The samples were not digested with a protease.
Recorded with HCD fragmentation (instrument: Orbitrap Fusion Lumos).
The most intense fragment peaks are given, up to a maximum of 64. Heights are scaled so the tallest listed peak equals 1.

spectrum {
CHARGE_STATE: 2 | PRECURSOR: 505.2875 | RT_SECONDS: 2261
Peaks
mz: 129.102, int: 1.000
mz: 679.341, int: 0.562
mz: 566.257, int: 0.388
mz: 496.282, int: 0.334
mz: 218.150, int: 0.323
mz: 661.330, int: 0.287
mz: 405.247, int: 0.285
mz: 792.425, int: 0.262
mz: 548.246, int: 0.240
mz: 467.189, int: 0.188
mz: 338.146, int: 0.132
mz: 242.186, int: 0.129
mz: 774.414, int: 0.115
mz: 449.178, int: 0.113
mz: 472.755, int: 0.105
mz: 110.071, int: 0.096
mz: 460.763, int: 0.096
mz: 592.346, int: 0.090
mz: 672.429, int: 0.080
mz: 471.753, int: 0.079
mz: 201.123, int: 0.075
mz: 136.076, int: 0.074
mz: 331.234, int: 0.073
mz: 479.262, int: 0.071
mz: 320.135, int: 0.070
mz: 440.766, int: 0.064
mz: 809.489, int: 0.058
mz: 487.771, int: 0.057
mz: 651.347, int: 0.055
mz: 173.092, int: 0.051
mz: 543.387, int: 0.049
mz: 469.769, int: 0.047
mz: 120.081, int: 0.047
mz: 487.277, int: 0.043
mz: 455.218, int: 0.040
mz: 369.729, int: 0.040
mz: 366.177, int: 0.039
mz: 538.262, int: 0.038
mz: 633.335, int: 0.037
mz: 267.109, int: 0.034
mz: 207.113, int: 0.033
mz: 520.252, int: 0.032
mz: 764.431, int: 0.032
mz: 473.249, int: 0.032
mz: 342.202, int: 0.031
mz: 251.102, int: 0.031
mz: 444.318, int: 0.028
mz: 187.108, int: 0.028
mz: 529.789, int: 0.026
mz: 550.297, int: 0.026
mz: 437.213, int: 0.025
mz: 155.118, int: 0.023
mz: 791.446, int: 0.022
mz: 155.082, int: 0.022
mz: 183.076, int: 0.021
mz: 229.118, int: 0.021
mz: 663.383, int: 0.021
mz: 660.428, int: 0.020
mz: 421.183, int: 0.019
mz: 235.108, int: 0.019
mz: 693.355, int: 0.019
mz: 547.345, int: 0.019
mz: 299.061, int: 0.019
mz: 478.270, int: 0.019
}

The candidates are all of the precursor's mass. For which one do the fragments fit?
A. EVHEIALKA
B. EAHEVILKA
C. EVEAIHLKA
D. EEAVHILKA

The answer is B, EAHEVILKA.

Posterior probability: 99%
Peak labels: y2 218.150, y3 331.234, y4 444.318, y5 543.387, y6 672.429, y7 809.489, y7²⁺ 405.247, y8²⁺ 440.766, b3 338.146, b4 467.189, b5 566.257, b6 679.341, b7 792.425, b8²⁺ 460.763, y2-NH3 201.123, b2-H2O 183.076, b3-H2O 320.135, b4-H2O 449.178, b5-H2O 548.246, b6-H2O 661.330, b7-H2O 774.414, a2 173.092, a5 538.262, a6 651.347, a7 764.431, parent-H2O²⁺ 496.282, internal EV 229.118, internal LK 242.186, internal HE 267.109, internal EVI 342.202, internal HEV 366.177, internal AHEV 437.213, internal HEVI 479.262, Imm-H 110.071